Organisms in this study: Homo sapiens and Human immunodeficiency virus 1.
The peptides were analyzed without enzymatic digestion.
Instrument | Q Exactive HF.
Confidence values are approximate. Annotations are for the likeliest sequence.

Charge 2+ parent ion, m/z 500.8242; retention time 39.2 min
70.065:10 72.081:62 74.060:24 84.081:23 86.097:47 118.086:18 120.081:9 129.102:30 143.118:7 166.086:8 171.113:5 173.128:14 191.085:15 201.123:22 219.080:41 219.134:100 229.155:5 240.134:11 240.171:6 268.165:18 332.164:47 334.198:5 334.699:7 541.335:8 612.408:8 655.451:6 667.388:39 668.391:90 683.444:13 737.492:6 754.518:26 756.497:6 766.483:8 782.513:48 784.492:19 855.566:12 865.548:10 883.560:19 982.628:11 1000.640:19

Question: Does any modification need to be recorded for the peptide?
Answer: Modifications to report: none.

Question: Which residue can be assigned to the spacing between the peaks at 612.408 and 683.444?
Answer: That is a gap of 71.036, so it matches alanine (A) (residue mass 71.037).

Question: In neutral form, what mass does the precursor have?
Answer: 999.634 Da; that is (m/z − 1.00728) times 2.

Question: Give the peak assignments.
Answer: 118.086 y1+, 219.134 y2+, 612.408 b5+, 683.444 b6+, 782.513 b7+, 883.560 b8+, 201.123 y2-H2O+, 865.548 b8-H2O+, 655.451 a6+, 754.518 a7+, 855.566 a8+, 1000.640 precursor+, 72.081 imm. V, 74.060 imm. T, 84.081 imm. K-NH3, 86.097 imm. L/I

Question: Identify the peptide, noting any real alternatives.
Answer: KIKEIAVTV
Est. probability: 99%

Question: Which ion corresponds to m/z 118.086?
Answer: The signal at m/z 118.086 is annotated y1+: the last residue (V), charge 1+.

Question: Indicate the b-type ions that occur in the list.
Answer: b5, b6, b7 and b8.